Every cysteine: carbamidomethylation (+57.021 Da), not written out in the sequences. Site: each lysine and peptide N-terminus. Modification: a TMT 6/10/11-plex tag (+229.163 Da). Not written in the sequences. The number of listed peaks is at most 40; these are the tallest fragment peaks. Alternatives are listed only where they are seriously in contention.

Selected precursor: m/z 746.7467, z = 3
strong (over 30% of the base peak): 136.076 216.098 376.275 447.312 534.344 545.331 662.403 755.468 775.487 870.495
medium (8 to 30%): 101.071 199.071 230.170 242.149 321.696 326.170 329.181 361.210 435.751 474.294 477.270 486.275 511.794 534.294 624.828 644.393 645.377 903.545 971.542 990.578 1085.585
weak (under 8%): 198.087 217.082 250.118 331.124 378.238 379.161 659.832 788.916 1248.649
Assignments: y1 +K = 376.28, y2 +A = 447.31, y3 +S = 534.34, y4 +Q = 662.40, y5 +L = 775.49, y6 +Q = 903.55, y7 +S = 990.58, b1 +M = 361.21, b2 +I = 474.29, b3 +A = 545.33, b5 +PI = 755.47, b6 +D = 870.50, b7 +T = 971.54, b8 +N = 1085.59, b9 +Y = 1248.65, y4-H2O = 644.39, y4-NH3 = 645.38, internal-TN-H2O = 198.09, internal-DT-H2O = 199.07, internal-TN = 216.10, internal-DT = 217.08, internal-QL = 242.15, internal-PID = 326.17, internal-SQL = 329.18, internal-DTN = 331.12, internal-TNY = 379.16, imm. Q = 101.07, imm. Y = 136.08, intact tag = 230.17
Likeliest peptide: MIAPIDTNYSQLQSAK 0.99
PTMs: only the fixed ones
Precursor error: +2.3 ppm
Explained intensity: 86%
Bonds covered: 14 of 15
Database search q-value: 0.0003
Taxon: Oceanidesulfovibrio marinus

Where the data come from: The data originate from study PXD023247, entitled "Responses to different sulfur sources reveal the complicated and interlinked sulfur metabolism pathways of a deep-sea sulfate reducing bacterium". Source organism: Oceanidesulfovibrio marinus. Experimental condition: run type: fraction series; strain: CS1; material: cells. enzyme=trypsin. The spectra come from Q Exactive Plus, and fragmentation was by HCD.